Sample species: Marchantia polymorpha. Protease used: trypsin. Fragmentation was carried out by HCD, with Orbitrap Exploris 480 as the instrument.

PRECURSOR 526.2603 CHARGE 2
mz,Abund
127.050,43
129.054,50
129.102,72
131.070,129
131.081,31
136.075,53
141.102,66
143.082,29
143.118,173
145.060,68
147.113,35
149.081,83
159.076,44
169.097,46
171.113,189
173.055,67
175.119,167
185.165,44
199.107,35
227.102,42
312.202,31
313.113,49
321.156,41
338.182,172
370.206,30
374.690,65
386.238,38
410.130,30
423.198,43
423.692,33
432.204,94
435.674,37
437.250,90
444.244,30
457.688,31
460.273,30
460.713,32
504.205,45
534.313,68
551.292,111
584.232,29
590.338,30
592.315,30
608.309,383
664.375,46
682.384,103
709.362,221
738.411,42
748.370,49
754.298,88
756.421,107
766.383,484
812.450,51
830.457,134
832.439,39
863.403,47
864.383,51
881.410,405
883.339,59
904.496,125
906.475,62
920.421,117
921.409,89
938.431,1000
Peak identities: 175.12 is y1 +R, 338.18 is y2 +Y, 437.25 is y3 +V, 551.29 is y4 +N, 608.31 is y5 +G, 709.36 is y6 +T, 766.38 is y7 +G, 881.41 is y8 +N[Deamidated], 938.43 is y9 +G, 171.11 is b2 +LG, 321.16 is y2-NH3, 748.37 is y7-H2O, 374.69 is y7-H2O++, 863.40 is y8-H2O, 864.38 is y8-NH3, 432.20 is y8-H2O++, 920.42 is y9-H2O, 921.41 is y9-NH3, 460.71 is y9-H2O++, 143.12 is a2, 131.08 is GT-CO internal, 145.06 is GN[Deamidated]-CO internal, 159.08 is GT internal, 173.06 is GN[Deamidated] internal, 136.08 is immonium Y
Hits: {"LGN[Deamidated]GTGNVYR": "confident, 99%"}
Calculated mass: 1050.5094 Da
Precursor error: -3.2 ppm
Intensity explained: 67%
Backbone bonds with an ion: 9 of 9
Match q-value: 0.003